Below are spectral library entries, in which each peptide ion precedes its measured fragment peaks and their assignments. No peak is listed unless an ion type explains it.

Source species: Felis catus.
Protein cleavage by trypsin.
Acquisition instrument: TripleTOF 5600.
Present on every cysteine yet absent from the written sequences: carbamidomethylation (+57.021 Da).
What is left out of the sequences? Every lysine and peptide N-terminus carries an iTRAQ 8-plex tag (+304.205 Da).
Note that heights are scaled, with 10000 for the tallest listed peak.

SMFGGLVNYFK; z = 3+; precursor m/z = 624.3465
m/z:392.241 | ab:1641 | annotation:b1
m/z:451.316 | ab:4634 | annotation:y1
m/z:505.278 | ab:776 | annotation:b2-H2O
m/z:523.285 | ab:2416 | annotation:b2
m/z:598.390 | ab:2920 | annotation:y2
m/z:670.351 | ab:1221 | annotation:b3
m/z:727.369 | ab:1788 | annotation:b4
m/z:761.460 | ab:810 | annotation:y3
m/z:784.392 | ab:10000 | annotation:b5
m/z:869.481 | ab:2983 | annotation:a6
m/z:897.497 | ab:1058 | annotation:b6
Match probability: 99%